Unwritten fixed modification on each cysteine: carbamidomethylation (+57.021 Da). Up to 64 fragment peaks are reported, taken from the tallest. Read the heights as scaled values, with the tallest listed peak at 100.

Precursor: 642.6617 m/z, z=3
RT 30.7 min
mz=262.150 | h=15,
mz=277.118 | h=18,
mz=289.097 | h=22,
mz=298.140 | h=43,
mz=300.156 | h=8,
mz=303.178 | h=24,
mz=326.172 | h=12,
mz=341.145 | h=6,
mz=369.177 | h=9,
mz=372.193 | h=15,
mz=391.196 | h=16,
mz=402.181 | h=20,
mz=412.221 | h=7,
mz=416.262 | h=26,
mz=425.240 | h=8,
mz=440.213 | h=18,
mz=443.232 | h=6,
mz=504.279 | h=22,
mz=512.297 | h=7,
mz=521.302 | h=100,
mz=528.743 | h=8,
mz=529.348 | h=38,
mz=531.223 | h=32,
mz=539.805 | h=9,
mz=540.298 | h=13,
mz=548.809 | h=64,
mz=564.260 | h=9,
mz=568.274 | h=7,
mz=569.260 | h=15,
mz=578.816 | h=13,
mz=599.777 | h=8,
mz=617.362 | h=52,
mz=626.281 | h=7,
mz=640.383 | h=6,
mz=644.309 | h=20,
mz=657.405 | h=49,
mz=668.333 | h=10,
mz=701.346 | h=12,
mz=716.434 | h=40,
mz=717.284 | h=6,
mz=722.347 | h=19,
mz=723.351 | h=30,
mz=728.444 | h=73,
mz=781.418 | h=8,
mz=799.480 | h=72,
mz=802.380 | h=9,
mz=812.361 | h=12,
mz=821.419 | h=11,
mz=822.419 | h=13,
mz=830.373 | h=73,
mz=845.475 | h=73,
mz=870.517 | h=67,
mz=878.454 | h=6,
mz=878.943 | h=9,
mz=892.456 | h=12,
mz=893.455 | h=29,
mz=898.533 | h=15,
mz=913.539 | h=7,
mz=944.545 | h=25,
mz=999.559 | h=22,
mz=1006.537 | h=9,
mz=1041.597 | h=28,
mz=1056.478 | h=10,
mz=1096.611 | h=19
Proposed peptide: CQLELGEPEAAAQLLQR (high)
Modifications: only the fixed ones | Intensity explained: 52% | Backbone bonds with an ion: 13 of 16 | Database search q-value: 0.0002 | Source protein: Tetratricopeptide repeat protein (MXAN_3218, Q1D7F6) | Location: 82-98 | Species: Myxococcus xanthus | Precursor neutral mass: 1924.963 Da | Residues the ladder does not order: C1-Q2, G6-E7, Q16-R17
Ion assignments: y2 at 303.178 | y3 at 416.262 | y4 at 529.348 | y5 at 657.405 | y6 at 728.444 | y7 at 799.480 | y8 at 870.517 | y9 at 999.559 | y10 at 1096.611 | y10^2 at 548.809 | b2 at 289.097 | b3 at 402.181 | b4 at 531.223 | b5 at 644.309 | b7 at 830.373 | b9 at 1056.478 | y5-NH3 at 640.383 | y10-H2O^2 at 539.805 | y10-NH3^2 at 540.298 | b7-H2O at 812.361 | a7 at 802.380 | int(PEA) at 298.140 | int(ELG) at 300.156 | int(PEAA) at 369.177 | int(PEAAA) at 440.213 | int(PEAAAQ) at 568.274

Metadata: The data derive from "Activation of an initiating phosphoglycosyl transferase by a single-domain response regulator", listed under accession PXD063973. The sample was prepared from Myxococcus xanthus DK 1622. The sample: strain: DK1622 background; material: cells. Protease: trypsin. Acquired on Orbitrap Exploris 480 with HCD.